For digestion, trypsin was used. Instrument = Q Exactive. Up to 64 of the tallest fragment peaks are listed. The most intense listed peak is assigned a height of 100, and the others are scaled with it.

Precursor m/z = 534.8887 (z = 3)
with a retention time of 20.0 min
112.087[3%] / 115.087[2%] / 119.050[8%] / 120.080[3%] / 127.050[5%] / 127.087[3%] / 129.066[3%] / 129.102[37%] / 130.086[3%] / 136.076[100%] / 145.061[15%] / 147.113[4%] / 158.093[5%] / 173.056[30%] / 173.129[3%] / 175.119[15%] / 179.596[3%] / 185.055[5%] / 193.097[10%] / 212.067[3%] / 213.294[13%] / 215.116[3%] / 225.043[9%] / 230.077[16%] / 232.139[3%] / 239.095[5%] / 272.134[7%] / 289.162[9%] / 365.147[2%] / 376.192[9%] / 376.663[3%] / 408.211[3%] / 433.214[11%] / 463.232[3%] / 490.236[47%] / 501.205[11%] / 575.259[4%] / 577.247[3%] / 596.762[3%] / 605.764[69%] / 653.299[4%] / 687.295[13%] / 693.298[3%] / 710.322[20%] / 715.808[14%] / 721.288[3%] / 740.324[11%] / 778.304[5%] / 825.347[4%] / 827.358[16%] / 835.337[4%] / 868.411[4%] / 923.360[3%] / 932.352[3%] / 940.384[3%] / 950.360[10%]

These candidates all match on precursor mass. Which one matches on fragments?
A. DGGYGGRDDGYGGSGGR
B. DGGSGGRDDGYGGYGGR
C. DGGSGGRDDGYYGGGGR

Candidate A: DGGYGGRDDGYGGSGGR. Matches (b and y ions) = 18 for A, 7 for B and 7 for C.

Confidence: 99%
Peak assignments:
136.076 → Imm-Y
605.764 → y13++
490.236 → y6
173.056 → b2
710.322 → y8
230.077 → b3
175.119 → y1
145.061 → a2
715.808 → y15++
687.295 → y14++
433.214 → y5
950.360 → b10
289.162 → y3
376.192 → y4
272.134 → y3-NH3
778.304 → b8
158.093 → y1-NH3
653.299 → y7
825.347 → y9
112.087 → Imm-R-NH3
932.352 → b10-H2O
940.384 → y10
212.067 → b3-H2O
693.298 → y8-NH3
179.596 → y4-H2O++
577.247 → y12++
596.762 → y13-H2O++
215.116 → y2-NH3
232.139 → y2
365.147 → int YGGS